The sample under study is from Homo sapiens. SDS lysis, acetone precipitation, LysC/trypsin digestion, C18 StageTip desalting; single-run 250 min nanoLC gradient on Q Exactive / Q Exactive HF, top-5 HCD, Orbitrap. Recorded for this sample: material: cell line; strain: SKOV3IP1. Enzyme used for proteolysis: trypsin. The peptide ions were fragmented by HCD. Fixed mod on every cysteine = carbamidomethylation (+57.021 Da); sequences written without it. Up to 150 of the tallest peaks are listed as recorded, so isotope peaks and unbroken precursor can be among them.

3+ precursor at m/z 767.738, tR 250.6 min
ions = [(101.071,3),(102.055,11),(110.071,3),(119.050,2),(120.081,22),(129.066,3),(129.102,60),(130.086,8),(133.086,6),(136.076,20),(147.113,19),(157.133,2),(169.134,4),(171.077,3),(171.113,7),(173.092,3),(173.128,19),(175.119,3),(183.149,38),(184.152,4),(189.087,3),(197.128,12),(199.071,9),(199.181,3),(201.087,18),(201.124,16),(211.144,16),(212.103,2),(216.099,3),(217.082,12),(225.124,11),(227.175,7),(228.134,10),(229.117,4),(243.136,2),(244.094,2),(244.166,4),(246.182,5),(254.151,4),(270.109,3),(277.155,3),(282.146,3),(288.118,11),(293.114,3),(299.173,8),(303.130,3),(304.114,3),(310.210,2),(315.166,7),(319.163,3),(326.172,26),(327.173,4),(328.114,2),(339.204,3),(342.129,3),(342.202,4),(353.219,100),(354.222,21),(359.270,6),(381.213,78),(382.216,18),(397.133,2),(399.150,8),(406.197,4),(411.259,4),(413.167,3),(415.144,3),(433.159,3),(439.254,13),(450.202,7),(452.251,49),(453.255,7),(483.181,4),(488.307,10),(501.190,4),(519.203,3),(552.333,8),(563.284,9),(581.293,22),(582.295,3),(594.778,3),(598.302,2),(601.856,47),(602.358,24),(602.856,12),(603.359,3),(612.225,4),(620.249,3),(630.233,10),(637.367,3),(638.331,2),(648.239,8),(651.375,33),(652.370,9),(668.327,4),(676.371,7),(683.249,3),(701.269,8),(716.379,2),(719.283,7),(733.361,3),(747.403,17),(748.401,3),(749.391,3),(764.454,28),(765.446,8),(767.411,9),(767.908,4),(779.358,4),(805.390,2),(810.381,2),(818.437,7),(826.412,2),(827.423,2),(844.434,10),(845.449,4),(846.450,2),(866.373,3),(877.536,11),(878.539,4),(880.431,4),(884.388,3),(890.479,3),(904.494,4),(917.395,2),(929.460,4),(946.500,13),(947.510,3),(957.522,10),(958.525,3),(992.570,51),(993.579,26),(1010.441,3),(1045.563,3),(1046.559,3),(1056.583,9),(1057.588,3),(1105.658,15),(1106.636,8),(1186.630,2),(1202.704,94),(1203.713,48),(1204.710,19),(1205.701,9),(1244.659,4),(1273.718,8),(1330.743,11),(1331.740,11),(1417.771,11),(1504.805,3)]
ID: [Gln->pyro-Glu]-QLGVAESESSGAPIDLLYELVK (99%)
PTMs: cyclisation to pyroglutamate on the N-terminus
Chemical formula: C103H165N23O36
Calculated monoisotopic mass: 2300.1788 Da
Intensity explained: 75%
Taxon: Homo sapiens
Peak assignments:
Imm-Q	101.071
Imm-E	102.055
GA internal	129.066
y1-18	129.102
y1-17	130.086
Imm-Y	136.076
y1	147.113
LG internal	171.113
AE-28 internal	173.092
PI-28 internal	183.149
PI-28 internal iso1	184.152
ES-28 internal	189.087
a2	197.128
ES-18 internal	199.071
LL-28 internal	199.181
AE internal	201.087
ID-28 internal	201.124
PI internal	211.144
SGA internal	216.099
ES internal	217.082
b2	225.124
LL internal	227.175
GVA internal	228.134
ID internal	229.117
EL internal	243.136
y2	246.182
a3	254.151
AES-18 internal	270.109
LY internal	277.155
b3	282.146
AES internal	288.118
YE internal	293.114
SSGA internal	303.130
SES internal	304.114
PID internal	326.172
PID internal iso1	327.173
GAPI internal	339.204
IDL internal	342.202
a4	353.219
a4 iso1	354.222
y3	359.270
b4	381.213
b4 iso1	382.216
LYE internal	406.197
ESES internal	433.159
PIDL internal	439.254
b5	452.251
b5 iso1	453.255
y4	488.307
b6-18	563.284
b6	581.293
b6 iso1	582.295
y10^2	601.856
y10^2 iso1	602.358
y10^2 iso2	602.856
y10^2 iso3	603.359
y11^2	637.367
y5	651.375
b7	668.327
y6	764.454
b8-18	779.358
y7	877.536
y7 iso1	878.539
b9	884.388
y8	992.570
y8 iso1	993.579
b11-18	1010.441
y9	1105.658
y10	1202.704
y10 iso1	1203.713
y10 iso2	1204.710
y12	1330.743
y12 iso1	1331.740
y14	1504.805